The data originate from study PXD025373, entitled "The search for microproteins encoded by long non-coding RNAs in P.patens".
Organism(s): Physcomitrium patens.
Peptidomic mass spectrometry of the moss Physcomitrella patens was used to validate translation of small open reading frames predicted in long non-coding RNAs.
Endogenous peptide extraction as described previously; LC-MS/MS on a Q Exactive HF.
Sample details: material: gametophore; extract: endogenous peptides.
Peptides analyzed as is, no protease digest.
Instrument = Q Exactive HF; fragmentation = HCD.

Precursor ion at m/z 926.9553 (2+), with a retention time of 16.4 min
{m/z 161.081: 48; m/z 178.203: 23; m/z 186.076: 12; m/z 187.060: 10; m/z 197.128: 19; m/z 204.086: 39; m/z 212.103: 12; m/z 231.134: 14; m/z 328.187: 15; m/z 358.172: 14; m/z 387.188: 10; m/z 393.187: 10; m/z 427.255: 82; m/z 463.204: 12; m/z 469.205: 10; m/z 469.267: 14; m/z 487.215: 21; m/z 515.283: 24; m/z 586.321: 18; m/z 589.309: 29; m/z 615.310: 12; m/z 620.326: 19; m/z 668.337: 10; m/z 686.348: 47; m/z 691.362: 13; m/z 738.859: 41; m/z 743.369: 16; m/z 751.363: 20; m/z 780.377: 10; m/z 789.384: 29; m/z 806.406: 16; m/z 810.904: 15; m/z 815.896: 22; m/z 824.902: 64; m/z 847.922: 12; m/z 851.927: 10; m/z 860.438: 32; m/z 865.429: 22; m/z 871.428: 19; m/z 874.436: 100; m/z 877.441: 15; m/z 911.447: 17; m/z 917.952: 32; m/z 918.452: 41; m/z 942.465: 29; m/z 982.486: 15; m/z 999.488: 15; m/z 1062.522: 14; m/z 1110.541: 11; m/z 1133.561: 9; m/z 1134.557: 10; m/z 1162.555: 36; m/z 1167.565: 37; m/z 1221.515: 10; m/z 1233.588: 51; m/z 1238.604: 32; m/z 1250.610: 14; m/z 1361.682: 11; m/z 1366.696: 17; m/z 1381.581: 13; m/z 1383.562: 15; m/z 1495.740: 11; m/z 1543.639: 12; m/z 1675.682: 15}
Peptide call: GTAQEKAGGAAGYAKDTAVS - confident, 99%
Mods: none; Formula: C77H125N23O30; Calculated mass: 1851.8963 Da; Precursor error: -0.1 ppm; Backbone bonds with an ion: 16 of 19; Protein: Uncharacterized protein (LOC112289949, A9SU24); Protein positions: 147-166; Taxon: Physcomitrium patens; Measured neutral mass: 1851.896 Da; Order taken from the database: G1-T2, A3-Q4, G9-A10
Ion assignments: 620.326: y6 | 691.362: y7 | 911.447: y9 | 982.486: y10 | 1110.541: y12 | 1167.565: y13 | 1238.604: y14 | 1366.696: y15 | 1495.740: y16 | 847.922: y18++ | 358.172: b4 | 487.215: b5 | 615.310: b6 | 686.348: b7 | 743.369: b8 | 871.428: b10 | 942.465: b11 | 999.488: b12 | 1162.555: b13 | 1233.588: b14 | 1361.682: b15 | 738.859: b16++ | 789.384: b17++ | 824.902: b18++ | 874.436: b19++ | 212.103: b3-H2O | 469.205: b5-H2O | 668.337: b7-H2O | 780.377: b17-H2O++ | 815.896: b18-H2O++ | 865.429: b19-H2O++ | 1134.557: a13 | 917.952: p-H2O++ | 918.452: p-NH3++ | 387.188: int DTAV